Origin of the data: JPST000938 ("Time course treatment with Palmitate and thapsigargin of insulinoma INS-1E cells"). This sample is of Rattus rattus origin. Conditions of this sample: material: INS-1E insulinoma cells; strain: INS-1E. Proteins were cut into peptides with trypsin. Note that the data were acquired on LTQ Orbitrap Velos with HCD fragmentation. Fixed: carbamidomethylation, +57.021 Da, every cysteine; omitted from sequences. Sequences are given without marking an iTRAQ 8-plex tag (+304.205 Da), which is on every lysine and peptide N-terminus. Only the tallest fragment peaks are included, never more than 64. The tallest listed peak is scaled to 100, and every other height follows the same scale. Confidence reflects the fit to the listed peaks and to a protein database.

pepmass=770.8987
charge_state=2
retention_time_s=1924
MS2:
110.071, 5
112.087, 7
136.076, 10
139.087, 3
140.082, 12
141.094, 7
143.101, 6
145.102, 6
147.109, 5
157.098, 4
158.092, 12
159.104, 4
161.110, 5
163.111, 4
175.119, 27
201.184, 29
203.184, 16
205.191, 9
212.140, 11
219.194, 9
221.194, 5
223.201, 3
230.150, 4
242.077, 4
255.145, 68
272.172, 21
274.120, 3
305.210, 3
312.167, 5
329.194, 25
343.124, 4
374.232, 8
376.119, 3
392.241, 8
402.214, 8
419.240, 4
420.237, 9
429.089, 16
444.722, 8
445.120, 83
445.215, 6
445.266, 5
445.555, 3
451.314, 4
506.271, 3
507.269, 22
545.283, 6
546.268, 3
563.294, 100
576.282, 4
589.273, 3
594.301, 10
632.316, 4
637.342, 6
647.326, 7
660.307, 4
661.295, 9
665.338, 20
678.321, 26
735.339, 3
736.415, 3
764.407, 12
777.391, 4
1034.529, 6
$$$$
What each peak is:
m/z 112.087: imm. R-NH3
m/z 158.092: y1-NH3
m/z 175.119: y1
m/z 255.145: y2-NH3
m/z 272.172: y2
m/z 305.210: whole tag
m/z 392.241: b1
m/z 402.214: y3-NH3
m/z 419.240: y3
m/z 506.271: y4
m/z 507.269: b2
m/z 545.283: y5-H2O
m/z 546.268: y5-NH3
m/z 563.294: y5
m/z 594.301: b3
m/z 637.342: a4
m/z 647.326: b4-H2O
m/z 660.307: y6-H2O
m/z 661.295: y6-NH3
m/z 665.338: b4
m/z 678.321: y6
m/z 736.415: a5
m/z 764.407: b5
m/z 777.391: y7
m/z 1034.529: y10
Assignment: SDSAVVDGSFPR - 99%
Modifications: only the fixed ones; Calculated mass: 1539.7836 Da; Intensity explained: 53%; Backbone bonds with an ion: 11 of 11; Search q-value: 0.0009; Precursor neutral mass: 1539.783 Da